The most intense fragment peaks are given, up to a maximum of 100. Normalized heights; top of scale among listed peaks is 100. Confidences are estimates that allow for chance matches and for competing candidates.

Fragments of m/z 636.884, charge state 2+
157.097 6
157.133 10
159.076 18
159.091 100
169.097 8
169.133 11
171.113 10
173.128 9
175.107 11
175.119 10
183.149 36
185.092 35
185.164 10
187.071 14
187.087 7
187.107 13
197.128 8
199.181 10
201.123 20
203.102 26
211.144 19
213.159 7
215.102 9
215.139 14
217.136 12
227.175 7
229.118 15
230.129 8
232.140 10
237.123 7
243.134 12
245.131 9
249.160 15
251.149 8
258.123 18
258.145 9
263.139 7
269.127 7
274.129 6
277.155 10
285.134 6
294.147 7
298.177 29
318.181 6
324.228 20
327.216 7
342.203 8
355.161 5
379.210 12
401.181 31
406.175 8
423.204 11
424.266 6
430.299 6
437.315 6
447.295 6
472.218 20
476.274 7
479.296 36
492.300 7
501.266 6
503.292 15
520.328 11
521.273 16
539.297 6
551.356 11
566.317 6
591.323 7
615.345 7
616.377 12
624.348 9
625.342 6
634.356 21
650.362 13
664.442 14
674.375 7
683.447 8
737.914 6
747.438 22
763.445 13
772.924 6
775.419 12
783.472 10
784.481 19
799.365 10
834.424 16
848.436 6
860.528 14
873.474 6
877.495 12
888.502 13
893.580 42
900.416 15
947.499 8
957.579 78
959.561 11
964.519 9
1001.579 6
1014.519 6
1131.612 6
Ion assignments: 294.147: y2+, 521.273: y4+, 634.356: y5+, 747.438: y6+, 860.528: y7+, 957.579: y8+, 479.296: y8++, 203.102: b2+, 683.447: y6-CH4SO+, 893.580: y8-CH4SO+, 447.295: y8-CH4SO++, 185.092: b2-H2O+, 298.177: b3-H2O+, 175.107: a2+, 324.228: internal IPL, 551.356: internal PLLIN, 664.442: internal PLLINI
Sequence: TTIPLLINIM(+15.99)K
Estimated confidence: 99%
Close rivals: n/a
PTMs: oxidation on M10 | Molecular formula: C58H105N13O16S | Calculated mass: 1271.7523 Da | Intensity explained: 30% | Cleavages seen: 7 of 10 | Protein match: Pyruvate carboxylase n-terminal domain (pycB, O67483) | Location: 416-426 | Order not fixed by the main ion series: N8-I9, M10-K11

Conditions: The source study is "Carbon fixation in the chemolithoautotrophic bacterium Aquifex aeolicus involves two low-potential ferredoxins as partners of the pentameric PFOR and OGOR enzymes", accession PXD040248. The sample was prepared from Aquifex aeolicus. Recorded for this sample: strain: VF5; material: cells; medium: SME mineral medium with thiosulfate under H2/CO2; time: late exponential phase; extract: total protein extract (5% SDS), S-Trap digestion. Protease for the digest: trypsin. For these measurements the instrument was Q Exactive and fragmentation was done by HCD.